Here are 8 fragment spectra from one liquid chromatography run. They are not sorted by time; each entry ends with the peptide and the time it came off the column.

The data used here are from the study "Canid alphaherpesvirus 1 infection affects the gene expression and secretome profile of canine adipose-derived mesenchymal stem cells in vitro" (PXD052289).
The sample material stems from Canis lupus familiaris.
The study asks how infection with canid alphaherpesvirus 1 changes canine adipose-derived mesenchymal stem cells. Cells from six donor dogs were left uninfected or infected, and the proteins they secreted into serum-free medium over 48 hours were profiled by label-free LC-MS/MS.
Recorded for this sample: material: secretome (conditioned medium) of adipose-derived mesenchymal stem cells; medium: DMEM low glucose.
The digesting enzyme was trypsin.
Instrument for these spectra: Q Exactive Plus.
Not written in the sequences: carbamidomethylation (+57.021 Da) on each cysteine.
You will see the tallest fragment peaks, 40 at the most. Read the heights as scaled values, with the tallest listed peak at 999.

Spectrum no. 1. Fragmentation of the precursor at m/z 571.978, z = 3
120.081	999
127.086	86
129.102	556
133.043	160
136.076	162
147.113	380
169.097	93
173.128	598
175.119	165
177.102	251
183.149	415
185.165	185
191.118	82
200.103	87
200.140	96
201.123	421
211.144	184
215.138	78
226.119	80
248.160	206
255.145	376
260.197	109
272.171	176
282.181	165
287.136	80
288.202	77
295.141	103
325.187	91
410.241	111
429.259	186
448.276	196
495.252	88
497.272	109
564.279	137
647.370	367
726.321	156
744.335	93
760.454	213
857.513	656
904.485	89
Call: SLGPGTCALPLAQSITK (confident)
Fragment annotation: 147.113 -> y1, 248.160 -> y2, 448.276 -> y4, 647.370 -> y6, 760.454 -> y7, 857.513 -> y8, 429.259 -> y8²⁺, 201.123 -> b2, 744.335 -> b8, 129.102 -> y1-H2O, 495.252 -> b6-H2O, 726.321 -> b8-H2O, 173.128 -> a2, 183.149 -> internal LP-CO, 200.103 -> internal AQ, 211.144 -> internal LP, 215.138 -> internal IT, 282.181 -> internal ALP, 287.136 -> internal AQS, 325.187 -> internal LGPG, 410.241 -> internal PLAQ, 497.272 -> internal PLAQS, 133.043 -> immonium C(cam)
RT: 46.5 min

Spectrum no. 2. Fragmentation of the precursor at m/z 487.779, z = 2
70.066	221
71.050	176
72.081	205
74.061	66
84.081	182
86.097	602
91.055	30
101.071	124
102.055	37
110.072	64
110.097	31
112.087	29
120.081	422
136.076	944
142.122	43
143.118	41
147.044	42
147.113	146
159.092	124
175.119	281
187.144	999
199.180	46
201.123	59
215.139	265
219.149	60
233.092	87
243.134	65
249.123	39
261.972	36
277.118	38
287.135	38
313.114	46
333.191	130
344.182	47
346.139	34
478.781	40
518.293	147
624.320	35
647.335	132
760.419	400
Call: TILETIER (confident)
Fragment annotation: 175.119 -> y1, 518.293 -> y4, 647.335 -> y5, 760.419 -> y6, 215.139 -> b2, 287.135 -> y2-NH3, 74.061 -> a1, 187.144 -> a2, 243.134 -> internal LE, 344.182 -> internal LET, 86.097 -> immonium L/I, 102.055 -> immonium E, 112.087 -> immonium R-NH3
RT: 37.0 min

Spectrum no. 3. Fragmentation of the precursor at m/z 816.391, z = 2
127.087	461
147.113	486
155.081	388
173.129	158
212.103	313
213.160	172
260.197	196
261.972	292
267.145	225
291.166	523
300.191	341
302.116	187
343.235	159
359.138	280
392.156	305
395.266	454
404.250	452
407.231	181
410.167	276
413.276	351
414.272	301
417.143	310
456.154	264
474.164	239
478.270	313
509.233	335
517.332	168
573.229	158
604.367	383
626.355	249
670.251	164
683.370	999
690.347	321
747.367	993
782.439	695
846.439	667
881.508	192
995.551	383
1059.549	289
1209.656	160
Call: GPGM(ox)DVNVVGPDAM(ox)LK (confident)
Fragment annotation: 147.113 -> y1, 260.197 -> y2, 407.231 -> y3, 478.270 -> y4, 690.347 -> y6, 747.367 -> y7, 846.439 -> y8, 1059.549 -> y10, 155.081 -> b2, 212.103 -> b3, 359.138 -> b4, 474.164 -> b5, 573.229 -> b6, 343.235 -> y3-CH4SO, 414.272 -> y4-CH4SO, 626.355 -> y6-CH4SO, 683.370 -> y7-CH4SO, 782.439 -> y8-CH4SO, 881.508 -> y9-CH4SO, 995.551 -> y10-CH4SO, 410.167 -> b5-CH4SO, 456.154 -> b5-H2O, 509.233 -> b6-CH4SO, 670.251 -> b7-NH3, 127.087 -> a2, 302.116 -> internal PGM(ox), 417.143 -> internal PGM(ox)D
RT: 32.9 min

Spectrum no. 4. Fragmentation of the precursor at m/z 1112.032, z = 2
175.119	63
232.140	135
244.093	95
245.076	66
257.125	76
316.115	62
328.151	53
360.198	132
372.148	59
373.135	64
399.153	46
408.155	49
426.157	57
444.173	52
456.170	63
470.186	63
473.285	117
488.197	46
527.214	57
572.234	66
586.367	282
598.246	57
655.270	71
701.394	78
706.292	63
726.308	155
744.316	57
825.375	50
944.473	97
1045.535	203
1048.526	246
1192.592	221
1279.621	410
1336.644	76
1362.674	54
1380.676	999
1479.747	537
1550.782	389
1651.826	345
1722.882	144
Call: GAQDEATAVTSFTNEDLLQGR (confident)
Fragment annotation: 175.119 -> y1, 232.140 -> y2, 360.198 -> y3, 473.285 -> y4, 586.367 -> y5, 701.394 -> y6, 944.473 -> y8, 1045.535 -> y9, 1192.592 -> y10, 1279.621 -> y11, 1380.676 -> y12, 1479.747 -> y13, 1550.782 -> y14, 1651.826 -> y15, 1722.882 -> y16, 257.125 -> b3, 372.148 -> b4, 572.234 -> b6, 744.316 -> b8, 1362.674 -> y12-H2O, 655.270 -> b7-H2O, 726.308 -> b8-H2O, 825.375 -> b9-H2O, 244.093 -> internal QD, 245.076 -> internal DE, 316.115 -> internal DEA, 373.135 -> internal QDE, 444.173 -> internal AQDE
RT: 49.3 min

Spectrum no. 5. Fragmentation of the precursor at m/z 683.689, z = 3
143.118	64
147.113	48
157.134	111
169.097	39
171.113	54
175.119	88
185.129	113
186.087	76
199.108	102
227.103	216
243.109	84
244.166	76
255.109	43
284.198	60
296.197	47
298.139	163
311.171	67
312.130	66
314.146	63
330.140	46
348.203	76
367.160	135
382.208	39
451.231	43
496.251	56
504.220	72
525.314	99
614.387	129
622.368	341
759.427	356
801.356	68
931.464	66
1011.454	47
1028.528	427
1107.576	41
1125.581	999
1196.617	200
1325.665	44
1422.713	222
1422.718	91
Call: LAGGQSIPEAPPGDHPPGPVR (confident)
Fragment annotation: 175.119 -> y1, 525.314 -> y5, 622.368 -> y6, 759.427 -> y7, 1028.528 -> y10, 1125.581 -> y11, 1196.617 -> y12, 1325.665 -> y13, 1422.713 -> y14, 185.129 -> b2, 1107.576 -> y11-H2O, 496.251 -> b6-H2O, 157.134 -> a2, 169.097 -> internal AP, 186.087 -> internal GQ, 199.108 -> internal PE-CO, 227.103 -> internal PE, 243.109 -> internal GGQ, 298.139 -> internal PEA, 314.146 -> internal AGGQ, 330.140 -> internal GGQS, 367.160 -> internal PPGD, 504.220 -> internal PPGDH
RT: 29.2 min

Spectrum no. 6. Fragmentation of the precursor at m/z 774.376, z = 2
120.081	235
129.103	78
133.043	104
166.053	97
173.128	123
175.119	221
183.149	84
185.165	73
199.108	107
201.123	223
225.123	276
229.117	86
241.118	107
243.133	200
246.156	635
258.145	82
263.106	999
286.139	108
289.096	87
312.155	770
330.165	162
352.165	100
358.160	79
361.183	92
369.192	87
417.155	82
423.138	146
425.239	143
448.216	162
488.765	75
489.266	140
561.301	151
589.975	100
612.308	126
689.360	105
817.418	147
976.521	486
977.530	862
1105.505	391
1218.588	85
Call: (ac)-SLSIQCQQLSDAR (confident)
Fragment annotation: 175.119 -> y1, 246.156 -> y2, 361.183 -> y3, 448.216 -> y4, 561.301 -> y5, 689.360 -> y6, 817.418 -> y7, 1105.505 -> y9, 1218.588 -> y10, 243.133 -> b2, 330.165 -> b3, 225.123 -> b2-H2O, 312.155 -> b3-H2O, 425.239 -> b4-H2O, 173.128 -> internal LS-CO, 201.123 -> internal LS, 289.096 -> internal QC, 417.155 -> internal QCQ, 133.043 -> immonium C(cam)
RT: 42.1 min

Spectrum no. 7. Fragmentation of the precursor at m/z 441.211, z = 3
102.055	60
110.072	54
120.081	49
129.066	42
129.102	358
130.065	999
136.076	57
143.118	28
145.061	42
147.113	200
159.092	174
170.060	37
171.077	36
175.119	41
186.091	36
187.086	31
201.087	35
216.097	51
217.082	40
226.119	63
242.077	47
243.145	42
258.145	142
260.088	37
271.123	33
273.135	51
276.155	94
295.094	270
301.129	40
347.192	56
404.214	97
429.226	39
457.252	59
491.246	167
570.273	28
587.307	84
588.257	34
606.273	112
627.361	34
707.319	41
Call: KNWWTDSGAEK (confident)
Fragment annotation: 147.113 -> y1, 276.155 -> y2, 347.192 -> y3, 404.214 -> y4, 491.246 -> y5, 606.273 -> y6, 707.319 -> y7, 243.145 -> b2, 429.226 -> b3, 588.257 -> b10²⁺, 129.102 -> y1-H2O, 258.145 -> y2-H2O, 226.119 -> b2-NH3, 216.097 -> internal SGA, 242.077 -> internal DSG-H2O, 260.088 -> internal DSG, 102.055 -> immonium E, 159.092 -> immonium W
RT: 28.6 min

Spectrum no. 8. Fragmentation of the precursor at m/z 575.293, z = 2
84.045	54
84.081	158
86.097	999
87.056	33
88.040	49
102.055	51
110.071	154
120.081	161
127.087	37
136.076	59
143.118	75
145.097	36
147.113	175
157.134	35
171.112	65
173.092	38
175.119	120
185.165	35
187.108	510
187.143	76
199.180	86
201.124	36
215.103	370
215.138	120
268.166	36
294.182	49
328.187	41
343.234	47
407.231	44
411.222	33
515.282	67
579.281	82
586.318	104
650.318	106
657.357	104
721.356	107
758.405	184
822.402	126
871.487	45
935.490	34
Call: DVITAAGDM(ox)LK (confident)
Fragment annotation: 147.113 -> y1, 407.231 -> y3, 579.281 -> y5, 650.318 -> y6, 721.356 -> y7, 822.402 -> y8, 935.490 -> y9, 215.103 -> b2, 328.187 -> b3, 343.234 -> y3-CH4SO, 515.282 -> y5-CH4SO, 586.318 -> y6-CH4SO, 657.357 -> y7-CH4SO, 758.405 -> y8-CH4SO, 871.487 -> y9-CH4SO, 411.222 -> b4-H2O, 88.040 -> a1, 187.108 -> a2, 145.097 -> internal TA-CO, 173.092 -> internal TA, 187.143 -> internal IT-CO, 215.138 -> internal IT, 84.081 -> immonium K-NH3, 86.097 -> immonium L/I
RT: 35.6 min